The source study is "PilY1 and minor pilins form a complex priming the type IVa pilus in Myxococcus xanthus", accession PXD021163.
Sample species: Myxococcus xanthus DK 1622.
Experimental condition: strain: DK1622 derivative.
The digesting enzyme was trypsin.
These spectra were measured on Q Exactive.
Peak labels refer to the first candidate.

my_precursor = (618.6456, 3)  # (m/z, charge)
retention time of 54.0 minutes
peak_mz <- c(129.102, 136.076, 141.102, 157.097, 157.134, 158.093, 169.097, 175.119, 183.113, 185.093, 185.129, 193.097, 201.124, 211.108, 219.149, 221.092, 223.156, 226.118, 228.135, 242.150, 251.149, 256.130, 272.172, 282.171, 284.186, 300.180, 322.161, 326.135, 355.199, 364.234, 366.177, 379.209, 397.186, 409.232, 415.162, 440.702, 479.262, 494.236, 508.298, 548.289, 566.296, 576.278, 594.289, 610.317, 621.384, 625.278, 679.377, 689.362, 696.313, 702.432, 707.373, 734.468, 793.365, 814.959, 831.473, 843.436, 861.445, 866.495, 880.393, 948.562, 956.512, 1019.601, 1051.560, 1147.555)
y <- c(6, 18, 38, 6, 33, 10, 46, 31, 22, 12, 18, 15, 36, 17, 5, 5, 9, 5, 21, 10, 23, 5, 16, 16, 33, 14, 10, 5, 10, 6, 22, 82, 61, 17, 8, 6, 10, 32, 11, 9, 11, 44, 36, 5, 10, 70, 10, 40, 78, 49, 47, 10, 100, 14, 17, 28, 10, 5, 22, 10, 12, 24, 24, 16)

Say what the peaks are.
y1 +R at 175.119, y3 +GF at 379.209, y4 +D at 494.236, y5 +M at 625.278, y6 +A at 696.313, y7 +P at 793.365, y7(2+) at 397.186, y8 +S at 880.393, y8(2+) at 440.702, y11 +PGL at 1147.555, b5 at 594.289, b6 +L at 707.373, b8 +PG at 861.445, y1-NH3 at 158.093, b2-H2O at 211.108, b3-H2O at 326.135, b5-H2O at 576.278, b6-H2O at 689.362, b8-H2O at 843.436, b9-H2O at 956.512, a2 at 201.124, a5 at 566.296, a6 at 679.377, internal-PA-CO at 141.102, internal-SP-CO at 157.097, internal-PA at 169.097, internal-SP at 185.093, internal-IH-CO at 223.156, internal-IH at 251.149, internal-SPA at 256.130, internal-PGLS at 355.199, internal-IHL at 364.234, internal-DIH at 366.177, internal-PAMD at 415.162, internal-DIHL at 479.262

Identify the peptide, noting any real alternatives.
EVDIHLPGLSPAMDGFR
Conf.: secure, 99%

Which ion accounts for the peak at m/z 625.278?
m/z 625.278 represents y5, namely the last 5 residues (MDGFR), charge 1+.

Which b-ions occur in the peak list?
b5, b6 and b8.